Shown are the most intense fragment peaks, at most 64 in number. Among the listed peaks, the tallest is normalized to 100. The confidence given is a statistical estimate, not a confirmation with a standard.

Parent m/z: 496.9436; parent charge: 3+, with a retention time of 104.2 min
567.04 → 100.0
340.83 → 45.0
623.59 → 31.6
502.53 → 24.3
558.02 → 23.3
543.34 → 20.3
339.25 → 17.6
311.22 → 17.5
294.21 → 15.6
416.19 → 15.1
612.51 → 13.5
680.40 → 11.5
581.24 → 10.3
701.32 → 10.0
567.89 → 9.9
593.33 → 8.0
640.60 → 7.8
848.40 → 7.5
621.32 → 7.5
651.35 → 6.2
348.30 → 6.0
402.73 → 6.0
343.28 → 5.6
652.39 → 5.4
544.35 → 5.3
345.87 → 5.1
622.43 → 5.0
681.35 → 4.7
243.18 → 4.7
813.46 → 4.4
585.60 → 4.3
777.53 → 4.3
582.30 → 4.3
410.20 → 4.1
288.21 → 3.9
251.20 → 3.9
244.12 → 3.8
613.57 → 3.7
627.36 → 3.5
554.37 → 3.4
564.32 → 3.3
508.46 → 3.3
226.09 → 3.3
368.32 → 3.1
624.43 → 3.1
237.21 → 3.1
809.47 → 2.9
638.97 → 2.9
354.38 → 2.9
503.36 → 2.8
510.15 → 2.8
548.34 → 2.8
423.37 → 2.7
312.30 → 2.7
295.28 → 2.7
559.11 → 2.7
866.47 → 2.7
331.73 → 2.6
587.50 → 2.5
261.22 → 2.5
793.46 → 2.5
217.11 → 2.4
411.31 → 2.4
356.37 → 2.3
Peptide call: ENIELPLHLSPAR
Confidence in the match: 99%
Other contenders: none in contention
Calculated monoisotopic mass: 1487.8096 Da; Precursor error: -0.4 ppm; Explained intensity: 56%; Residues the ladder does not order: E1-N2, L5-P6, L9-S10, P11-R13
Assignments: 567.04 (y10^2), 340.83 (y6^2), 623.59 (y11^2), 502.53 (y9^2), 558.02 (y10-18^2), 543.34 (y5), 339.25 (b3-18), 416.19 (y11^3), 680.40 (y6 or y12^2), 581.24 (b5-18), 343.28 (y3), 544.35 (y5 M+1), 809.47 (b7), 793.46 (y7)

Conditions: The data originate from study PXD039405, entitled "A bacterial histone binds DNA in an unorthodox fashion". Sample conditions: organism: Bdellovibrio bacteriovorus; material: cells; extract: sucrose gradient top fraction (soluble cytosolic proteins); method: LTQ Orbitrap Velos, CID, 120 min stepped gradient. The protease here was trypsin. Method used for fragmentation: CID. Low-resolution MS/MS; allow 0.5 m/z on fragment masses.